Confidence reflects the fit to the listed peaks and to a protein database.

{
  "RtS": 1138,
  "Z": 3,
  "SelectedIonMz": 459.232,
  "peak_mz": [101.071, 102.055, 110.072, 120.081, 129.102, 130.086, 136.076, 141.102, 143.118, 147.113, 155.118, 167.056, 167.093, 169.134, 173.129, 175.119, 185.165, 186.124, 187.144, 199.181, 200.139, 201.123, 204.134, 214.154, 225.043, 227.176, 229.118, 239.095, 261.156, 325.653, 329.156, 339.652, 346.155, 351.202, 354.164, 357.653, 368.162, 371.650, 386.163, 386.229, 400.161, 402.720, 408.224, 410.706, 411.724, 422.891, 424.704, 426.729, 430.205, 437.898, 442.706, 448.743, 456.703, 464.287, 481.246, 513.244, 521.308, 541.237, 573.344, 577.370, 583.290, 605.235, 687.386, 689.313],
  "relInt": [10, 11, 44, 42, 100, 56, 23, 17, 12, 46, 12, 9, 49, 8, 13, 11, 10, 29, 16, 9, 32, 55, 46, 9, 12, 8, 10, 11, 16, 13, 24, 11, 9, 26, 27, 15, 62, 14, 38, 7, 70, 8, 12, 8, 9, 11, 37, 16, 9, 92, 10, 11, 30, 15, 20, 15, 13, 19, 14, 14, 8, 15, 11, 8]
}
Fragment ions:
102.055,imm. E
110.072,imm. H
120.081,imm. F
129.102,y1-H2O
130.086,y1-NH3
147.113,y1
186.124,y2-H2O
204.134,y2
329.156,b3
351.202,y3
386.229,y6^2
400.161,b6^2
437.898,precursor-CH4SO^3
456.703,b7^2
464.287,y4
513.244,b8^2
541.237,b5-CH4SO
577.370,y5
605.235,b5
ID: RGDEM[+15.9949]H[+57.0215]LLFGK 90%
Mods: oxidation on M5 and carbamidomethylation on H6
Formula: C59H94N18O18S
Calculated monoisotopic mass: 1374.6714 Da
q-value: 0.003
Species: Acetivibrio thermocellus
Neutral mass: 1374.674 Da
Order not fixed by the main ion series: R1-D3, E4-M5

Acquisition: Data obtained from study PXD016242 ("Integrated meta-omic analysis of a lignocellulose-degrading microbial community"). Sample conditions: organism: SEM1b microbial consortium (Ruminiclostridium thermocellum, Coprothermobacter proteolyticus, Methanothermobacter thermautotrophicus and others); material: cells from culture; medium: spruce cellulose medium; time: 23 h. Protease used: trypsin. Spectra were acquired by HCD fragmentation; the instrument was Q Exactive.